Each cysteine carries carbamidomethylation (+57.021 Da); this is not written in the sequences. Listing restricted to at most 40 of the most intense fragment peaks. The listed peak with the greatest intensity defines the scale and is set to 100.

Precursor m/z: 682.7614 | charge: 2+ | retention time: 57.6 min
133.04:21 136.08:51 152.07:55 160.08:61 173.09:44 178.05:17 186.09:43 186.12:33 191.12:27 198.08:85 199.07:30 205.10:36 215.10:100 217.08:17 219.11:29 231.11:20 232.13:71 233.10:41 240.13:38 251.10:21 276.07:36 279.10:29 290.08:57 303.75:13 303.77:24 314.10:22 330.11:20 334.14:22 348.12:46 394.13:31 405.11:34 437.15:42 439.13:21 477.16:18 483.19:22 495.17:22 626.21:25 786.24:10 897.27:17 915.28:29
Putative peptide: MTDYDCEFANV
Match confidence: 0.99
Other candidates: none found
Precursor error: +1.6 ppm
Explained intensity: 45%
Protein match: Dermatopontin (DPT, A0A9L0S8Y9)
Residues the ladder does not order: M1-T2, Y4-D5, F8-A9, N10-V11
Matched peaks: y2-NH3+ at 215.10; y2+ at 232.13; imm(Y) at 136.08; b3+ at 348.12; internal CEF at 437.15; b2+ at 233.10; a2+ at 205.10; internal DCE at 405.11; internal DYD at 394.13; b7+ at 915.28; b5+ at 626.21; internal TDYD at 495.17; internal YDC at 439.13; imm(C(cam)) at 133.04; b3-H2O+ at 330.11; b7-H2O+ at 897.27; b6+ at 786.24

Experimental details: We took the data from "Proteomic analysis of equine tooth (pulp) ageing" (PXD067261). The biological source of the sample is Equus caballus. Proteolysis: trypsin. The instrument used was Q Exactive HF.